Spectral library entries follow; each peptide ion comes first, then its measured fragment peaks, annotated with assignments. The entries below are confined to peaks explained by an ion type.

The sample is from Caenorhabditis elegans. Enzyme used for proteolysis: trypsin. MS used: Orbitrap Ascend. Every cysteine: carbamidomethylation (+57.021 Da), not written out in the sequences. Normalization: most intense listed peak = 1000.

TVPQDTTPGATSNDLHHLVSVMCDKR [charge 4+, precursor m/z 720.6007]
```
670.821 = 1000 y24^4 iso1
671.072 = 729 y24^4 iso2
670.571 = 660 y24^4
173.128 = 286 a2
893.759 = 204 y24^3
1069.017 = 172 y19^2
713.014 = 161 y19^3
303.214 = 132 y2
226.118 = 106 PGA internal
905.937 = 98 y15^2
895.413 = 97 y7
956.461 = 73 y16^2
543.241 = 72 PQDTT internal
341.145 = 67 PQD internal
709.312 = 62 y5
1020.494 = 57 y18^2
201.123 = 56 b2
862.421 = 54 y14^2
994.480 = 45 y8
175.119 = 41 y1
991.978 = 35 y17^2
1107.562 = 33 y9
691.345 = 31 y11^2
622.815 = 31 y10^2
1227.579 = 30 y22^2
```
Estimated probability: 99%

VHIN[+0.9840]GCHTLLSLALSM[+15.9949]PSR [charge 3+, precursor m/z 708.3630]
```
237.134 = 1000 b2
977.508 = 747 y9
777.392 = 681 y7
706.355 = 600 y6
593.272 = 591 y5
943.977 = 569 y17^2
573.790 = 500 b10^2
608.300 = 483 b11-H2O^2
460.706 = 468 b8^2
517.248 = 459 b9^2
1090.592 = 400 y10
664.843 = 368 b12-H2O^2
617.306 = 340 b11^2
913.509 = 324 y9-CH4SO
890.477 = 318 y8
713.394 = 300 y7-CH4SO
359.203 = 295 y3
451.701 = 288 b8-H2O^2
508.242 = 262 b9-H2O^2
350.219 = 234 b3
702.360 = 233 precursor-H2O^3
673.848 = 230 b12^2
1026.598 = 226 y10-CH4SO
765.908 = 217 b14^2
887.434 = 205 y16^2
110.071 = 195 immonium H
642.359 = 168 y6-CH4SO
529.272 = 163 y5-CH4SO
506.239 = 155 y4
809.424 = 152 b15^2
1203.679 = 147 y11
911.978 = 147 y17-CH4SO^2
410.181 = 143 b7^2
826.476 = 136 y8-CH4SO
209.140 = 124 a2
```
Estimated probability: 95%